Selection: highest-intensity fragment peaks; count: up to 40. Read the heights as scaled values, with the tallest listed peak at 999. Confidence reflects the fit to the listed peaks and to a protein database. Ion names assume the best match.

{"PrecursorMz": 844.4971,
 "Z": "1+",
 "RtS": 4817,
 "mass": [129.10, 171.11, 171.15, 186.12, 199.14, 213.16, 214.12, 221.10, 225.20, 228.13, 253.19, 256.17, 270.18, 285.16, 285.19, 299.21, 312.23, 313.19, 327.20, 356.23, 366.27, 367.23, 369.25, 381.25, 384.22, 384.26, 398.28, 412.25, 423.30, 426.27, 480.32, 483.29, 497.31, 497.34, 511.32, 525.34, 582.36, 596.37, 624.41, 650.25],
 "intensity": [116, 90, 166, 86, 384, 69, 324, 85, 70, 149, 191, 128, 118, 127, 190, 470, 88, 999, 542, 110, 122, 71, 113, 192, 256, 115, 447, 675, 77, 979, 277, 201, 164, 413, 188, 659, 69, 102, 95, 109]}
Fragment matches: 221.10 [y2], 199.14 [b2], 312.23 [b3], 369.25 [b4], 426.27 [b5], 525.34 [b6], 624.41 [b7], 171.15 [a2], 398.28 [a5], 497.34 [a6], 214.12 [int(GGV)], 228.13 [int(IGG)], 256.17 [int(GVV)], 270.18 [int(VIG)], 313.19 [int(GGVV)], 327.20 [int(VIGG)]
Best candidate: VVIGGVVAM [99%]
Theoretical neutral mass: 843.4888 Da | Mass error: +1.2 ppm | Protein match: Interferon alpha-inducible protein 27, mitochondrial (IFI27, P40305) | Residues whose order the peaks leave open: A8-M9

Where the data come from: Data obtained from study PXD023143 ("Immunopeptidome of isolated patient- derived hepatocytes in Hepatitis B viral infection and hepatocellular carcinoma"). Derived from Homo sapiens. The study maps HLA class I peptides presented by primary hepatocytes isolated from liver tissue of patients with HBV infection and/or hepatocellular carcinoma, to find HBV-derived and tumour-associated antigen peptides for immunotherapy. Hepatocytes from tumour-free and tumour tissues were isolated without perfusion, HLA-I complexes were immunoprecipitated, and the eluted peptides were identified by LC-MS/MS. Recorded for this sample: extract: HLA-I bound peptides (immunoprecipitation). Which protease was used? None; the peptides were measured undigested. Note that the data were acquired on Orbitrap Fusion Lumos with HCD fragmentation.